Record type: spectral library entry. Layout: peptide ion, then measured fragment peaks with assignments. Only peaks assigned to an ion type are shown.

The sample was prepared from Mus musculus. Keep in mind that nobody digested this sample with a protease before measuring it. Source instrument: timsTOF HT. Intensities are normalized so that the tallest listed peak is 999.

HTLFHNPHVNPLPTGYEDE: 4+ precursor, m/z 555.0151
-----
599.302 999 [b10++]
704.370 430 [b12++]
647.831 228 [b11++]
542.276 213 [b9++]
399.864 206 [b10+++]
663.261 171 [int. PTGYED]
492.744 168 [b8++]
263.087 156 [y2]
810.317 131 [y7]
831.930 125 [b15++]
432.556 121 [b11+++ 13C]
590.288 114 [b10-H2O++]
823.422 101 [b15-NH3++]
256.128 88 [int. PTG]
432.220 88 [b11+++]
822.924 79 [b15-H2O++]
419.193 68 [int. PTGY]
847.415 57 [b7]
499.267 52 [b4]
-----
Confidence: almost certain